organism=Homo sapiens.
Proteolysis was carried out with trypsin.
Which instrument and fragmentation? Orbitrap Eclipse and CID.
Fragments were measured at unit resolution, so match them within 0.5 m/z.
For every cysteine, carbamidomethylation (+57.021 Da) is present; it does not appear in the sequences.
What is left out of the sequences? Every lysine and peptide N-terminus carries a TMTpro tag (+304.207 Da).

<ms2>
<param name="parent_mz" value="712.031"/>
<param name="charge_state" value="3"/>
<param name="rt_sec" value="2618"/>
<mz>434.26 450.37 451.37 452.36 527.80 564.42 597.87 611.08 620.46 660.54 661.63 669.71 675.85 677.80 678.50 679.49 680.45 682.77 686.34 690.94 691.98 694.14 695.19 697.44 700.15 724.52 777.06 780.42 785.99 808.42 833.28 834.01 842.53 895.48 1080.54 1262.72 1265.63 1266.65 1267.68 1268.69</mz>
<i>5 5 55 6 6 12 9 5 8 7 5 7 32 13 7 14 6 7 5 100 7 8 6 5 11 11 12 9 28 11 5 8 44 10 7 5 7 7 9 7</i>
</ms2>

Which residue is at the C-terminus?
Lysine, written K.

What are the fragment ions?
[(451.37, "y1 +K"), (564.42, "y2 +I"), (679.49, "y3 +D"), (527.80, "y6++ +NCT"), (620.46, "y8++ +GQ"), (434.26, "b1 +E"), (808.42, "b4 +TCL"), (895.48, "b5 +S"), (1080.54, "b7 +GQ"), (597.87, "b8++ +N"), (677.80, "b9++ +C"), (785.99, "b11++ +TD"), (842.53, "b12++ +I"), (777.06, "b11-H2O++"), (780.42, "y4 or a4"), (452.36, "y1 iso1"), (680.45, "y3 iso1")]

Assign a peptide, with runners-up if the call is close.
ETCLSGQNCTDIK
Conf.: 0.99